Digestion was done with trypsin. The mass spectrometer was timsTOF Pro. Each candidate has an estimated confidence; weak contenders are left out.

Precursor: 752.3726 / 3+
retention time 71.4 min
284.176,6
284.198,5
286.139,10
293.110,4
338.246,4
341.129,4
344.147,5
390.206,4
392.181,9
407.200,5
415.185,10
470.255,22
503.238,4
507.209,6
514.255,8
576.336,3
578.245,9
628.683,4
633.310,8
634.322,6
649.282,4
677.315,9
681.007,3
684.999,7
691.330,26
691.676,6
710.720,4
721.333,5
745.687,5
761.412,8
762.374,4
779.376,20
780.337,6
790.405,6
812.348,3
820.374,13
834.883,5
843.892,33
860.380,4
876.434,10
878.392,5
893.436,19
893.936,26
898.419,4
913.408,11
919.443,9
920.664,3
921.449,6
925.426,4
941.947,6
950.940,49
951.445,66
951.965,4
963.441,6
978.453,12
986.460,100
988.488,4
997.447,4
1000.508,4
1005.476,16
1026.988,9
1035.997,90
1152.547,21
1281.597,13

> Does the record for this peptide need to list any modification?
Negative.

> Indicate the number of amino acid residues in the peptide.
Peptide length = 18 residues.

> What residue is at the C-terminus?
K = lysine.

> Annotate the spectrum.
y2 +HK = 284.176, y4 +YW = 633.310, y5 +K = 761.412, y6 +D = 876.434, y7 +E = 1005.476, y7++ = 503.238, y8 +F = 1152.547, y9 +E = 1281.597, y11++ +YL = 779.376, y12++ +E = 843.892, y14++ +DV = 950.940, y16++ +VA = 1035.997, b3 +AIV = 284.198, b5 +AD = 470.255, b15++ = 893.436, b16++ +W = 986.460, y12-H2O++ = 834.883, y14-H2O++ = 941.947, y16-H2O++ = 1026.988, int(VAD) = 286.139, int(DVE) = 344.147, int(VEY) = 392.181, int(ADVE) = 415.185, int(DVEY) = 507.209, b15++ isotope = 893.936, y14++ isotope = 951.445

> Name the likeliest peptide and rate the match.
AIVADVEYLEFEDKYWHK (confident)

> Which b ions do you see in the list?
b3, b5, b15 and b16.

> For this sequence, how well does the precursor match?
Computed m/z 752.3722, giving +0.6 ppm error.